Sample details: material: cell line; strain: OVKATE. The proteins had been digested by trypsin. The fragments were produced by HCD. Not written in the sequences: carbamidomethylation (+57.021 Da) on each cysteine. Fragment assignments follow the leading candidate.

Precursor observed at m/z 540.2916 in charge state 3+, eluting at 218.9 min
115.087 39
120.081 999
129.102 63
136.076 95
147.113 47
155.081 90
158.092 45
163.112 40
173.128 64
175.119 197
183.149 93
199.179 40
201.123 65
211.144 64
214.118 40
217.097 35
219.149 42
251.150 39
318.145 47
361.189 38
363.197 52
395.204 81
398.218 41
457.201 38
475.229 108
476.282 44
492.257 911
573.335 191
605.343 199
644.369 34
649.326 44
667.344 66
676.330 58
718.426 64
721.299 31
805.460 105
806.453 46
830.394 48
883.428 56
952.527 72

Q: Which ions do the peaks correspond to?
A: 175.119 y1 +R | 395.204 y3 +GY | 492.257 y4 +P | 605.343 y5 +L | 718.426 y6 +L | 805.460 y7 +S | 952.527 y8 +F | 457.201 b6 | 667.344 b8 +PL | 158.092 y1-NH3 | 475.229 y4-NH3 | 649.326 b8-H2O | 883.428 b10-H2O | 155.081 GP internal | 173.128 SL-CO internal | 183.149 PL-CO internal | 201.123 SL internal | 211.144 PL internal | 318.145 PGY internal | 120.081 imm. F | 136.076 imm. Y

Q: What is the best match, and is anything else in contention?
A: AGPGSSPLFSLLPGYR
Probability correct: 0.99